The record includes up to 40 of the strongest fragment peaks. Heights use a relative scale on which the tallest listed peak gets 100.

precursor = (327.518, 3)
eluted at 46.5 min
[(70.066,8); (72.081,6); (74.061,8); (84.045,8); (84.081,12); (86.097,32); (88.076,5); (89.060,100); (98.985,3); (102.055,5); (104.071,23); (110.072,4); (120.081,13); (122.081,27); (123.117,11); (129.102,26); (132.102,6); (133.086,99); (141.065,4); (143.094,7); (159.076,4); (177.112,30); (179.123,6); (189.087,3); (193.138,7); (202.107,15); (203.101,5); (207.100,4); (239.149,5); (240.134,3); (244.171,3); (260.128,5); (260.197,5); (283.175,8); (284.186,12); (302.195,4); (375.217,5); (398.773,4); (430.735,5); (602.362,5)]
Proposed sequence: SEKAASFKL (0.90)
Explained intensity: 17%; Backbone bonds with an ion: 3 of 8; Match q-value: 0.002; From protein: Disintegrin and metalloproteinase domain-containing protein 17 (ADAM17, P78536); Organism: Homo sapiens; Measured neutral mass: 979.532 Da; Stretches of unproven order: S1-A4, A5-F7
Peak labels: 84.045 -> imm. E-H2O | 84.081 -> imm. K-NH3 | 86.097 -> imm. L/I | 102.055 -> imm. E | 120.081 -> imm. F | 132.102 -> y1 | 189.087 -> a2 | 260.197 -> y2 | 283.175 -> y5++

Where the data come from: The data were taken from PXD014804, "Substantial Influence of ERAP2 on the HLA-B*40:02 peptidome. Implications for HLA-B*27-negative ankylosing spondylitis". Sample origin: Homo sapiens. Experimental condition: strain: HMy2.C1R transfected with HLA-B*40:02; material: B lymphoblastoid cells; extract: HLA class I-bound peptides (W6/32 immunoaffinity, acid elution). Prep note: protease digestion skipped. The fragmentation method was HCD, and the measurements were made on Q Exactive.